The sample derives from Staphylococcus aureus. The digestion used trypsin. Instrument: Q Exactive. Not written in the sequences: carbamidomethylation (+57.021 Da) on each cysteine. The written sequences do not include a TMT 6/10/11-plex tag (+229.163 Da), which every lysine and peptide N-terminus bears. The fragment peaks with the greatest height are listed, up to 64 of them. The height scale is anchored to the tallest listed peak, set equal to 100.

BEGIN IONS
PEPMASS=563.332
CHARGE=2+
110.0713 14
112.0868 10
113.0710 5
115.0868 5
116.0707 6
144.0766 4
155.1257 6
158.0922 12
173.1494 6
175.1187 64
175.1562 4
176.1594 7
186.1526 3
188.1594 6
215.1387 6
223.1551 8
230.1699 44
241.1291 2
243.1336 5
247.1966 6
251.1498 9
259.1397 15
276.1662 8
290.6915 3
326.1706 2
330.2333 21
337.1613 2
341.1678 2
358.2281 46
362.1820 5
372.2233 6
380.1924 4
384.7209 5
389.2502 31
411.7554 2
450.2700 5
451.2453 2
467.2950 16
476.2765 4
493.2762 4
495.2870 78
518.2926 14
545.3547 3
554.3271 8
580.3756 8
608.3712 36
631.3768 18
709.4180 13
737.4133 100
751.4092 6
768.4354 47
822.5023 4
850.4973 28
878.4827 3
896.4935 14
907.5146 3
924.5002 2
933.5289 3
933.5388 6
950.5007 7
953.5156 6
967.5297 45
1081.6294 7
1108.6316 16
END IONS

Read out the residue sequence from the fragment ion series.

A precursor at m/z 563.332 with charge 2+ means a neutral mass of 1124.649 Da.

The y ions, taken from the C-terminus, build up from water plus a proton (19.018):
y1 175.1187: +156.1009 = R
y2 276.1662: +101.0475 = T
y3 389.2502: +113.0840 = L/I
y4 518.2926: +129.0424 = E
y5 631.3768: +113.0842 = L/I
y6 768.4354: +137.0586 = H
Mass difference, last y ion to MH+: 357.22 = Q with the terminal +229.16

Starting from a proton (1.007), the b series reads from the N-terminus:
b1 358.2281: +357.2208 = Q with the terminal +229.16
b2 495.2870: +137.0589 = H
b3 608.3712: +113.0842 = L/I
b4 737.4133: +129.0421 = E
b5 850.4973: +113.0840 = L/I
Subtract the last b ion from the whole peptide (MH+, less water): 257.15 = possibly R + T

The peptide comes out as QHIELTR, calculated mass 1124.650 Da. Caveat: nothing in these steps tells L from I.

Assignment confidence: 0.99
Peak identities:
* 175.1187 = y1 +R
* 276.1662 = y2 +T
* 389.2502 = y3 +L
* 518.2926 = y4 +E
* 631.3768 = y5 +I
* 768.4354 = y6 +H
* 384.7209 = y6^2+
* 358.2281 = b1 +Q
* 495.2870 = b2 +H
* 608.3712 = b3 +I
* 737.4133 = b4 +E
* 850.4973 = b5 +L
* 476.2765 = b6^2+ +T
* 158.0922 = y1-NH3
* 259.1397 = y2-NH3
* 372.2233 = y3-NH3
* 751.4092 = y6-NH3
* 933.5388 = b6-H2O
* 330.2333 = a1
* 467.2950 = a2
* 580.3756 = a3
* 709.4180 = a4
* 822.5023 = a5
* 554.3271 = p-H2O^2+
* 215.1387 = int LT
* 223.1551 = int HI-CO
* 243.1336 = int IE
* 251.1498 = int HI
* 362.1820 = int HIE-H2O
* 380.1924 = int HIE
* 493.2762 = int HIEL
* 110.0713 = Imm-H
* 112.0868 = Imm-R-NH3
* 230.1699 = whole tag